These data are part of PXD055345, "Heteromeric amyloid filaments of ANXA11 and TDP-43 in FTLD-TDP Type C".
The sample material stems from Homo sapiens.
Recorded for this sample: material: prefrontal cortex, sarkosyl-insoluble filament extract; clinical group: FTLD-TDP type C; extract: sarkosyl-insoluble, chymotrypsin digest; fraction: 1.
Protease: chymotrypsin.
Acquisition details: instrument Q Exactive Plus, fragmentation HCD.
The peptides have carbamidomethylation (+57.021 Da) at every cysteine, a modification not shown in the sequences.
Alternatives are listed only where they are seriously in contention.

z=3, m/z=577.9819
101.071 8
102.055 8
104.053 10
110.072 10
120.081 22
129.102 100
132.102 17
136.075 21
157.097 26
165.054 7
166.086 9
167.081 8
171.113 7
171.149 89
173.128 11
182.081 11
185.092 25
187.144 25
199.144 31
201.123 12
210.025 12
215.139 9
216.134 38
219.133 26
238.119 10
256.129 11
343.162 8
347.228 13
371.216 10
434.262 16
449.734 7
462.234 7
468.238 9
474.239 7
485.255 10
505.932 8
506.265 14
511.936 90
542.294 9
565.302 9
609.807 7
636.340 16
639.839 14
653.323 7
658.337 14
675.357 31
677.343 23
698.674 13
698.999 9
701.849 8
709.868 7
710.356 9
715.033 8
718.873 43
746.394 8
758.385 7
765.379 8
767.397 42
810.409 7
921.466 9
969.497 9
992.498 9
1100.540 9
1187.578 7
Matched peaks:
y1 132.102
y2 219.133
y3 347.228
y4 434.262
y5 565.302
y6 636.340
y7 765.379
y9 921.466
y10 992.498
y13^2+ 639.839
y14^2+ 675.357
y15^2+ 718.873
y16^2+ 767.397
y16^3+ 511.936
b2 199.144
y2-H2O 201.123
y15-H2O^2+ 709.868
y15-NH3^2+ 710.356
y16-H2O^2+ 758.385
a2 171.149
int. PSA-H2O 238.119
int. PSA 256.129
int. PSAS 343.162
int. PSASAK 542.294
imm(E) 102.055
imm(M) 104.053
Assignment: VVPSASAKAGVEAMSKSL
P(correct): 99%
Modifications: none
Monoisotopic mass: 1730.9237 Da
Bonds covered: 13 of 17
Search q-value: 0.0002
Protein: 2,4-dienoyl-CoA reductase [(3E)-enoyl-CoA-producing], mitochondrial (DECR1, Q16698)
Order not shown by the fragments: S6-K8, G10-V11